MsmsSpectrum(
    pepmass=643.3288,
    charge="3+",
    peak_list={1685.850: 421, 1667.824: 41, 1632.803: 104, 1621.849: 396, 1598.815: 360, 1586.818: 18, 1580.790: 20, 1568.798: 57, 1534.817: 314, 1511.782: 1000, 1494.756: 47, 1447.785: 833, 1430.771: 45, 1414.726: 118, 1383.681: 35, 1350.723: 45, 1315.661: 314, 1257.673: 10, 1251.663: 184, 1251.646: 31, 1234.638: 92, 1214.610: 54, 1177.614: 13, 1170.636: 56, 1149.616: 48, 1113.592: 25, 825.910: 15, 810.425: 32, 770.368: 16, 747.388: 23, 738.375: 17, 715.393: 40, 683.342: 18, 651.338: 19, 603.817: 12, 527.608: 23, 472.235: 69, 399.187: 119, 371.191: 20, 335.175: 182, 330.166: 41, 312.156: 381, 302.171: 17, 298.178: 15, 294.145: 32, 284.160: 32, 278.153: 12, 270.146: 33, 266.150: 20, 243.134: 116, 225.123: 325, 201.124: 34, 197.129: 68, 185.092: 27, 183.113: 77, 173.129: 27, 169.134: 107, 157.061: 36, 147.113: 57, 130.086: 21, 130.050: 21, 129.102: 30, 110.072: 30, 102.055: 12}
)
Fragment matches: a1 = 102.06 | H immonium = 110.07 | y1-H2O = 129.10 | b1 = 130.05 | y1-NH3 = 130.09 | y1 = 147.11 | internal PV-CO = 169.13 | internal LS-CO = 173.13 | internal LS-H2O = 183.11 | internal SP = 185.09 | internal PV = 197.13 | internal LS = 201.12 | b2-H2O = 225.12 | b2 = 243.13 | internal SPV-H2O = 266.15 | y2 = 278.15 | internal SPV = 284.16 | internal PVT = 298.18 | a3 = 302.17 | b3-H2O = 312.16 | b3 = 330.17 | y3 = 335.18 | internal SSPV = 371.19 | b4-H2O = 399.19 | y4 = 472.24 | y13-H2O²⁺ = 747.39 | y7 = 810.43 | b15²⁺ = 825.91 | y10 = 1214.61 | y11-CH4SO = 1251.66 | y11 = 1315.66 | y12-CH4SO = 1350.72 | y12 = 1414.73 | y13-CH4SO = 1447.79 | y13-NH3 = 1494.76 | y13 = 1511.78 | y14-CH4SO = 1534.82 | y14-H2O = 1580.79 | y14 = 1598.82 | y15-CH4SO = 1621.85 | b15-H2O = 1632.80 | y15-H2O = 1667.82 | y15 = 1685.85
Call: (+42.01)-SLSSPVTTM(+15.99)RPQLHGMK (confidence 0.99)
Modifications: acetylation on the N-terminus and oxidation on M9; Formula: C81H138N24O26S2; Mass error: -0.5 ppm; Backbone bonds with an ion: 12 of 16; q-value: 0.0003; Protein match: Acetyl-CoA carboxylase, putative (Tb08.10K10.720, Q57YR7); Position in protein: 2-18; Measured neutral mass: 1926.965 Da; Residues the ladder does not order: T8-R10, P11-L13

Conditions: Taxonomy: Trypanosoma brucei. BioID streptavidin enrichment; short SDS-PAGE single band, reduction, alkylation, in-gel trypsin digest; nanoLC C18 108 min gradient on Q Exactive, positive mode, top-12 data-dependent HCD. Sample conditions: material: cells; time: bloodstream form. Digest: trypsin. The measurements were made on Q Exactive. Multiply charged fragments may be listed at their singly charged m/z, since the data were charge-deconvoluted.